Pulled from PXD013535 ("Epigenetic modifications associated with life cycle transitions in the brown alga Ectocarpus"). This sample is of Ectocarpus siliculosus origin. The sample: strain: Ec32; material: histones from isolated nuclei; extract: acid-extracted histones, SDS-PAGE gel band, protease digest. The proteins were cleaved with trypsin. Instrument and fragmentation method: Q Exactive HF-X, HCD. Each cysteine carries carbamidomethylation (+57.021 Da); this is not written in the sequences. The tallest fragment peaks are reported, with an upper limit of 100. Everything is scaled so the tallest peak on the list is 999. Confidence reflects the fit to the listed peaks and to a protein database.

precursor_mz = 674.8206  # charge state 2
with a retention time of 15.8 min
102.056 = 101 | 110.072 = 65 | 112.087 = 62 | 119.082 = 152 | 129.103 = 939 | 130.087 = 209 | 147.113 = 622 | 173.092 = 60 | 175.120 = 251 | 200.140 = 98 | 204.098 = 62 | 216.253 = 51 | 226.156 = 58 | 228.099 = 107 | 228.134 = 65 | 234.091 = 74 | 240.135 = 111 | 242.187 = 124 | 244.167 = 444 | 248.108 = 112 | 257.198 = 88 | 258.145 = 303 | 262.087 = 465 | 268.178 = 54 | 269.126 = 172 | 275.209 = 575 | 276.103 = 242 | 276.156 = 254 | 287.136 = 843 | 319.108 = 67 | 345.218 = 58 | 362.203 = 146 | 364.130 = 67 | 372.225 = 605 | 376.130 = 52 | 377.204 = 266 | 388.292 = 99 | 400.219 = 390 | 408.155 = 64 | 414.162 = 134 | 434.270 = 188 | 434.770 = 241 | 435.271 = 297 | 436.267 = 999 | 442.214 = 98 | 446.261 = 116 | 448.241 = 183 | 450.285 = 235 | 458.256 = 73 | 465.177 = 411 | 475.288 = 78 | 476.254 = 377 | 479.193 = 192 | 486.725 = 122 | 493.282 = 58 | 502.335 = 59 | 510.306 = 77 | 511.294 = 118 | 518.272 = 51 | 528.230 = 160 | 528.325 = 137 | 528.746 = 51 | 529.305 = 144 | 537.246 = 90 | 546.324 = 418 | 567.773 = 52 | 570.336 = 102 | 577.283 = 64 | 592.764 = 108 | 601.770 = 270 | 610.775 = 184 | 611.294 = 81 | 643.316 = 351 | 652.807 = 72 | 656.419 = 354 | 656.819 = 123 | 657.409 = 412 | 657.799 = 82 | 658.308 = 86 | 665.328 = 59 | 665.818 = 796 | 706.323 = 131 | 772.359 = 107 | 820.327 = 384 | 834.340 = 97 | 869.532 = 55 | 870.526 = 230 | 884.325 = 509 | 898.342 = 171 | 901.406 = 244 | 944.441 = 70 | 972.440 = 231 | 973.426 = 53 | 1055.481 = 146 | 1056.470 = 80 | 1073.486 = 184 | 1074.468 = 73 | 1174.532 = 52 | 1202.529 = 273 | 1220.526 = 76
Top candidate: KRNEDEEATEK
How sure: 99%
Molecular formula: C53H89N17O24
Error: +0.0 ppm
Protein: 60S ribosomal protein L31 (Esi_0141_0063, D8LF70)
Location: 81-91
Observed mass: 1347.627 Da
Order not fixed by the main ion series: R2-D5
Peak labels: 102.056 E immonium, 112.087 R-NH3 immonium, 129.103 y1-H2O, 130.087 y1-NH3, 147.113 y1, 258.145 y2-H2O, 268.178 b2-NH3, 276.156 y2, 377.204 y3, 448.241 y4, 486.725 b8^2, 537.246 b9^2, 577.283 y5, 592.764 b10-H2O^2, 601.770 b10^2, 610.775 y10^2, 643.316 b5, 665.818 prec-H2O^2, 706.323 y6, 772.359 b6, 901.406 b7, 944.441 a8, 972.440 b8, 1055.481 b9-H2O, 1056.470 b9-NH3, 1073.486 b9, 1174.532 a10, 1202.529 b10